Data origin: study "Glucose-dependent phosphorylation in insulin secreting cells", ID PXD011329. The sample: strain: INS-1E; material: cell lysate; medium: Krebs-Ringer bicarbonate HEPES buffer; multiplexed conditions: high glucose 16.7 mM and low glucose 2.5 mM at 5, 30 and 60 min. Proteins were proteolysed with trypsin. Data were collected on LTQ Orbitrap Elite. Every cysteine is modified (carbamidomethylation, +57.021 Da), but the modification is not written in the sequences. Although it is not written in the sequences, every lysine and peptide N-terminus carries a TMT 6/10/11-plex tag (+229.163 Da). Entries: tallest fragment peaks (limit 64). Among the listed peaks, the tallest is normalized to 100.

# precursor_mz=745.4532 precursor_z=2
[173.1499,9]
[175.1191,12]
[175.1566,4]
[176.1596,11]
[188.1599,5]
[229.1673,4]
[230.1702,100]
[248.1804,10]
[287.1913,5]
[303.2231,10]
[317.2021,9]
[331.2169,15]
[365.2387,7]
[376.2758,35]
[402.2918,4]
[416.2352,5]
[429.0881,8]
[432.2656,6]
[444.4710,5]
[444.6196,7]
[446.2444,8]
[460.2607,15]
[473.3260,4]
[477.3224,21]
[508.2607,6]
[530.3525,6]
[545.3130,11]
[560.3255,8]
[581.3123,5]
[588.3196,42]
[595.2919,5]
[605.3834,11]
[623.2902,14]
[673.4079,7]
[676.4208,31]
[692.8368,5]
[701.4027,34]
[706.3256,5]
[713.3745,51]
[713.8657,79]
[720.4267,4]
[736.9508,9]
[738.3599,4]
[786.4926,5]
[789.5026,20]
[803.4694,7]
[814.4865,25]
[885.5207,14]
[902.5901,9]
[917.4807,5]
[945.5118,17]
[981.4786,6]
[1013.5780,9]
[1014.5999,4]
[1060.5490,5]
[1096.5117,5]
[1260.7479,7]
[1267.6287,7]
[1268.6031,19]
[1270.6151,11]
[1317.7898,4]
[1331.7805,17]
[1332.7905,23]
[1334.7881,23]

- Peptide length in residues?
  It contains 9 residues.

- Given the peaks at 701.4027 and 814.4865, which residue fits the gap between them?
  It works out to 113.0838, which fits leucine or isoleucine (L/I) (residue mass 113.0841).

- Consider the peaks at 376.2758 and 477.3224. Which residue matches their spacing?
  They sit 101.0466 apart, and that matches threonine (T) (residue mass 101.0477).

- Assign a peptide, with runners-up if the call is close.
  TEQLIAQTK, high

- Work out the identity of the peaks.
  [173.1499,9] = unknown
[175.1191,12] = unknown
[175.1566,4] = unknown
[176.1596,11] = unknown
[188.1599,5] = unknown
[229.1673,4] = unknown
[230.1702,100] = cleaved tag
[248.1804,10] = unknown
[287.1913,5] = unknown
[303.2231,10] = a1
[317.2021,9] = unknown
[331.2169,15] = b1
[365.2387,7] = unknown
[376.2758,35] = y1
[402.2918,4] = unknown
[416.2352,5] = unknown
[429.0881,8] = unknown
[432.2656,6] = a2
[444.4710,5] = unknown
[444.6196,7] = unknown
[446.2444,8] = unknown
[460.2607,15] = b2
[473.3260,4] = unknown
[477.3224,21] = y2
[508.2607,6] = unknown
[530.3525,6] = unknown
[545.3130,11] = unknown
[560.3255,8] = a3
[581.3123,5] = unknown
[588.3196,42] = b3
[595.2919,5] = unknown
[605.3834,11] = y3
[623.2902,14] = unknown
[673.4079,7] = a4
[676.4208,31] = y4
[692.8368,5] = unknown
[701.4027,34] = b4
[706.3256,5] = unknown
[713.3745,51] = unknown
[713.8657,79] = unknown
[720.4267,4] = unknown
[736.9508,9] = unknown
[738.3599,4] = unknown
[786.4926,5] = a5
[789.5026,20] = y5
[803.4694,7] = unknown
[814.4865,25] = b5
[885.5207,14] = b6
[902.5901,9] = y6
[917.4807,5] = unknown
[945.5118,17] = unknown
[981.4786,6] = unknown
[1013.5780,9] = b7
[1014.5999,4] = unknown
[1060.5490,5] = unknown
[1096.5117,5] = unknown
[1260.7479,7] = unknown
[1267.6287,7] = unknown
[1268.6031,19] = unknown
[1270.6151,11] = unknown
[1317.7898,4] = unknown
[1331.7805,17] = unknown
[1332.7905,23] = unknown
[1334.7881,23] = unknown

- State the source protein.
  Neurolysin, mitochondrial (Nln, P42676), residues 61 to 69.

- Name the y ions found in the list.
  y1, y2, y3, y4, y5 and y6.

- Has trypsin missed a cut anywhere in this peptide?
  Count: 0.

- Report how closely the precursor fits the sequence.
  By calculation the m/z is 745.4531, which means an error of +0.1 ppm.